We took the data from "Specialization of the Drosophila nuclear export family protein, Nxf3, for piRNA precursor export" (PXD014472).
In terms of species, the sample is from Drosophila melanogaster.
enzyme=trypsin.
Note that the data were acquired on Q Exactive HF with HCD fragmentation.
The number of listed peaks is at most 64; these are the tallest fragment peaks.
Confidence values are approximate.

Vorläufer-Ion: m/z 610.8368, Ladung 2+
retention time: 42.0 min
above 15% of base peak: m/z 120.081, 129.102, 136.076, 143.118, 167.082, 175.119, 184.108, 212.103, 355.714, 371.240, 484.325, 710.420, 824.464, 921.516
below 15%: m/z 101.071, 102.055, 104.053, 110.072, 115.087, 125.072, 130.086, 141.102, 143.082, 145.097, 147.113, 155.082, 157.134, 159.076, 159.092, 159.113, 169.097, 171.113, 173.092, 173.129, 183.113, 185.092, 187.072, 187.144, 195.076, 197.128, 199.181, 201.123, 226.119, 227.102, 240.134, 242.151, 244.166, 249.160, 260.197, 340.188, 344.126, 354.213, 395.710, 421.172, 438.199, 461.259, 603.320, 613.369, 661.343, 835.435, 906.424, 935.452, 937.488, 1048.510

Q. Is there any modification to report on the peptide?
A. Modifications to report: none.

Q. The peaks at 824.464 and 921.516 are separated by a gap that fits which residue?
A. It works out to 97.052, which fits proline (P) (residue mass 97.053).

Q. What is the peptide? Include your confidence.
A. ADIPNPEIPVR, probability 99%

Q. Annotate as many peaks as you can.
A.
mz,ion
102.055,imm E
159.076,a2
175.119,y1
184.108,int. PN-CO
187.072,b2
197.128,int. PV
212.103,int. PN
227.102,int. PE
340.188,int. PEI
354.213,y3-NH3
355.714,y6²⁺
371.240,y3
438.199,int. PNPE
461.259,y8²⁺
484.325,y4
613.369,y5
710.420,y6
824.464,y7
921.516,y8

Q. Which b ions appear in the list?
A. b2.